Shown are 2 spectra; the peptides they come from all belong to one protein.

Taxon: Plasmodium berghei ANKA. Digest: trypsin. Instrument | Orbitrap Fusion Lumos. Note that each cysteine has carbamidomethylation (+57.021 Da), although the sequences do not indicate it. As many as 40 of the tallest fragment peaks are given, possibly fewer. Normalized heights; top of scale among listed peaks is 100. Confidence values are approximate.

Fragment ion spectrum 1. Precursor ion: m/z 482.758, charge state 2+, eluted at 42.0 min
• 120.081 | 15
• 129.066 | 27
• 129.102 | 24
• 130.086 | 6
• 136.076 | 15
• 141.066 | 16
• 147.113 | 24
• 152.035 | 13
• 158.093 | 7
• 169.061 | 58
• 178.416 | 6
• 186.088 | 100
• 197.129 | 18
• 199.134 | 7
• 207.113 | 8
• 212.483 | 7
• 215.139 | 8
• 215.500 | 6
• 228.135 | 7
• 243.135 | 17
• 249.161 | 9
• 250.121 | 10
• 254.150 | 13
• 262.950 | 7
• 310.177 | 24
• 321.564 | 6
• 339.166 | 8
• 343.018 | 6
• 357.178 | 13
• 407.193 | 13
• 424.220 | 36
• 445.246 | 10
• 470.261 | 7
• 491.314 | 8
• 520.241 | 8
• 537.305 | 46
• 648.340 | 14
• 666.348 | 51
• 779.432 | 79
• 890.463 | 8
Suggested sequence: GQLEINYK, 99%
What each peak is: y1 147.113 | y2 310.177 | y3 424.220 | y4 537.305 | y5 666.348 | y6 779.432 | b2 186.088 | y1-18 129.102 | y1-17 130.086 | y3-17 407.193 | y5-18 648.340 | y7-17 890.463 | y7-18^2 445.246 | b2-17 169.061 | a2 158.093 | internal LE-28 215.139 | internal IN 228.135 | internal LE 243.135 | internal EIN-18 339.166 | internal EIN 357.178 | internal LEIN 470.261 | internal EINY 520.241 | immonium Y 136.076

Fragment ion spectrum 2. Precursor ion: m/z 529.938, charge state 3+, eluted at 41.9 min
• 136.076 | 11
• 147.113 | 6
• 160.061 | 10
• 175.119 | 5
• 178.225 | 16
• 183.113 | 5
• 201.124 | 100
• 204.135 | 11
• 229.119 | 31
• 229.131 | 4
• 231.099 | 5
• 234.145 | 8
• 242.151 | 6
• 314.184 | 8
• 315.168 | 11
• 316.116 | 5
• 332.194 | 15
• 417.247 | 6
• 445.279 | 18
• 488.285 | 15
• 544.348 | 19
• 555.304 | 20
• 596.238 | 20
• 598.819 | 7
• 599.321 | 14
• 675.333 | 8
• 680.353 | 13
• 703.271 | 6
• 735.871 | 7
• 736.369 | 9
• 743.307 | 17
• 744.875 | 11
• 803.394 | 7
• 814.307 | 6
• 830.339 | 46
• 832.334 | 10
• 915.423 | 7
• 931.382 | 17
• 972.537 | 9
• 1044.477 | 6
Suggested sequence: VEYSHDEAIVIQGK, 99%
What each peak is: y1 147.113 | y2 204.135 | y3 332.194 | y4 445.279 | y5 544.348 | y9 972.537 | y10^2 555.304 | y11^2 598.819 | y12^2 680.353 | y13^2 744.875 | b2 229.119 | b8 931.382 | b9 1044.477 | y3-18 314.184 | y3-17 315.168 | y13-18^2 735.871 | a2 201.124 | internal IQ 242.151 | internal DEA 316.116 | immonium Y 136.076 | y13-18^2+i 736.369

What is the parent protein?
glutamate synthase (NADH) (PBANKA_1009500, A0A509AMP0).